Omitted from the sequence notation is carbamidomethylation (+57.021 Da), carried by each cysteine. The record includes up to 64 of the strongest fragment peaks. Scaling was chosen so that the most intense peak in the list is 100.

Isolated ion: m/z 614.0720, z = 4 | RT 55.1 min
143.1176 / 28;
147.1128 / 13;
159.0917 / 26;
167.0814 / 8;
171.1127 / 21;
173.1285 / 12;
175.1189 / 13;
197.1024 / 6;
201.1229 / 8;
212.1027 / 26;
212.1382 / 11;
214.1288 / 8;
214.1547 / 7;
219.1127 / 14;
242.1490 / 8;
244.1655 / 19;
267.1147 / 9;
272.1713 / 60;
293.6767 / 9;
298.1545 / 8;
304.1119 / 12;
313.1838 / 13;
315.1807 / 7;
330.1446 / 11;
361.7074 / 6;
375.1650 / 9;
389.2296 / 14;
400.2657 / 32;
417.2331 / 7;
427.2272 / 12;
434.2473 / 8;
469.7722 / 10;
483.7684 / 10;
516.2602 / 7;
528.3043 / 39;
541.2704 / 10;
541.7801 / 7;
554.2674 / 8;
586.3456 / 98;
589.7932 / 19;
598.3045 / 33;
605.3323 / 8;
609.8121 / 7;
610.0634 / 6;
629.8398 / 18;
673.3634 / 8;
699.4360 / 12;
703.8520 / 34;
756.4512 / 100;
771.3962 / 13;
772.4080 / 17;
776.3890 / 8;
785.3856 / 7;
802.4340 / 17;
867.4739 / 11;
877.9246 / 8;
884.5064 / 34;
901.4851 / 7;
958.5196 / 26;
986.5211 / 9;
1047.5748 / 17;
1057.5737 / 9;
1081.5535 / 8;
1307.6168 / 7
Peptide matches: {"GRWKPPMIDNPNYQGIWKPR": "99%"}
Matched intensity: 71%
Bond coverage: 16 of 19
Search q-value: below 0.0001
Source protein: Calnexin (CANX, A7Z066)
Residues: 382-401
Protein's organism: Bos taurus
Neutral mass: 2452.259 Da
Order taken from the database: G1-R2, W3-K4, P11-N12
Identified fragments:
143.1176	int. GI-CO
159.0917	imm(W)
171.1127	int. GI
175.1189	y1
197.1024	b2-NH3
212.1027	int. NP
214.1288	b2
272.1713	y2
293.6767	y4++
313.1838	b5++
315.1807	int. WK
361.7074	b6++
375.1650	int. PNY
400.2657	y3
427.2272	b7++
434.2473	y7-NH3++
483.7684	b8++
528.3043	b4
554.2674	int. PPMID
586.3456	y4
589.7932	b10-NH3++
598.3045	b10++
609.8121	p-NH3++++
610.0634	p-NH3++++ isotope
629.8398	y10++
699.4360	y5
703.8520	b12++
756.4512	y6
776.3890	b13-H2O++
785.3856	b13++
867.4739	y7-NH3
877.9246	b15++
884.5064	y7
1047.5748	y8
1081.5535	b9

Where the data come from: The biological material was derived from Bos taurus. Digestion enzyme: trypsin. Instrument: Q Exactive HF; fragmentation: HCD.